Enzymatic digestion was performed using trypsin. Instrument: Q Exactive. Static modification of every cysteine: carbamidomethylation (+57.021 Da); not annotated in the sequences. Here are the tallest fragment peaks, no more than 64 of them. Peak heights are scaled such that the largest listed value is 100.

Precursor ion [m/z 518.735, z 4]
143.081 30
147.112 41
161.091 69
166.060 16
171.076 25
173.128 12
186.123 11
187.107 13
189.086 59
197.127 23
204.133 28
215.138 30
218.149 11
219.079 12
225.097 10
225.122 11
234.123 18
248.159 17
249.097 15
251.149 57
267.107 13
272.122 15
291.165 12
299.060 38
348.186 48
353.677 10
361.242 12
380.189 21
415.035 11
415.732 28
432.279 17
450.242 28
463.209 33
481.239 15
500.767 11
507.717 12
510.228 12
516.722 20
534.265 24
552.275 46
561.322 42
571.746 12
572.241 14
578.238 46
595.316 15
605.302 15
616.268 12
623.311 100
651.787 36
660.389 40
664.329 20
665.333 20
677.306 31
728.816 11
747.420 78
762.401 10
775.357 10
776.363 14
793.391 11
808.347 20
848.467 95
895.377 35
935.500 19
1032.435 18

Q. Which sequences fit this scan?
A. LHETAAM(+15.99)AAQHSMVDDGSGK 99%

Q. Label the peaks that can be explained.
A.
143.081 AA internal
147.112 y1
186.123 y2-H2O
187.107 y2-NH3
204.133 y2
219.079 AM(+15.99) internal
225.097 HS internal
249.097 HE-H2O internal
251.149 b2
267.107 HE internal
291.165 y3
348.186 y4
380.189 b3
463.209 y5
481.239 b4
507.717 y10-H2O++
516.722 y10++
534.265 b5-H2O
552.275 b5
571.746 y11-H2O++
572.241 y11-NH3++
578.238 y6
595.316 a6
605.302 b6-H2O
616.268 y12++
623.311 b6
651.787 y13++
677.306 y7
808.347 y8
895.377 y9
1032.435 y10

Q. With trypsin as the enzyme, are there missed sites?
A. Zero missed sites.